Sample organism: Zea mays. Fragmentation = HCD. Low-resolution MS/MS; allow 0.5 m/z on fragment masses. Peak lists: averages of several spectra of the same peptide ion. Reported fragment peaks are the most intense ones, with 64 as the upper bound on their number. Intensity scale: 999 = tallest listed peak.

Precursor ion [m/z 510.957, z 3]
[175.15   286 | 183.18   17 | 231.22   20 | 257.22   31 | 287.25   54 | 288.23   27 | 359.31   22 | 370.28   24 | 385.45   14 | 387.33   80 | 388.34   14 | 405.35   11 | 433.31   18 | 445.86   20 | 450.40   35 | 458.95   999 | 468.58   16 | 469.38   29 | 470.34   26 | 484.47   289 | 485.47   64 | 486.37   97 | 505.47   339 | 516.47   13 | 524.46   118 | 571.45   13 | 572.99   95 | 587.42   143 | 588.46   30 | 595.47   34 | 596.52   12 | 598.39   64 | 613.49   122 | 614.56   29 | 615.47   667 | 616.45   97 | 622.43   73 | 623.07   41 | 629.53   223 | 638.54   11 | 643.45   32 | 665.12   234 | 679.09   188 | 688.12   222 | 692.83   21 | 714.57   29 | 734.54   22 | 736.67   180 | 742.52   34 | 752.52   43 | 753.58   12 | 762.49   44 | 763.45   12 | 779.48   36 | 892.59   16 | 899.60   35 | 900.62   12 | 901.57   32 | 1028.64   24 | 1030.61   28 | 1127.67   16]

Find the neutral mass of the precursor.
Mass (neutral) 1529.849 Da, computed as (m/z − 1.00728) × 3.

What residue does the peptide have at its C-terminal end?
R, that is, arginine.

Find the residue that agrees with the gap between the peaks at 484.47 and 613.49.
The gap is 129.02, which matches glutamate (E), residue mass 129.04.

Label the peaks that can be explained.
- y1+ +R, 175.15
- y4+ +PLV, 484.47
- y5+ +E, 613.49
- y7++ +FR, 458.95
- y10++ +VVE, 622.43
- y11++ +M, 688.12
- b4+, 486.37
- b5+ +E, 615.47
- b6+ +F, 762.49
- b8++ +RE, 524.46
- b10++ +PL, 629.53
- y5-H2O+, 595.47
- y6-NH3+, 752.52
- y7-NH3+, 899.60
- y8-NH3+, 1028.64
- b4-NH3+, 469.38
- b5-NH3+, 598.39
- b7-NH3+, 901.57
- b8-NH3+, 1030.61
- a3+, 359.31
- a5+, 587.42
- y9++ or b9++, 572.99
- b11++ or y11-H2O++, 679.09
- y4+ M+1, 485.47
- y5-H2O+ M+1, 596.52
- y5+ M+1, 614.56
- b5+ M+1, 616.45
- y6-NH3+ M+1, 753.58
- b6+ M+1, 763.45

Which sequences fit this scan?
RMVVEFREPLVR (99%)

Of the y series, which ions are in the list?
y1, y4, y5, y7, y10 and y11.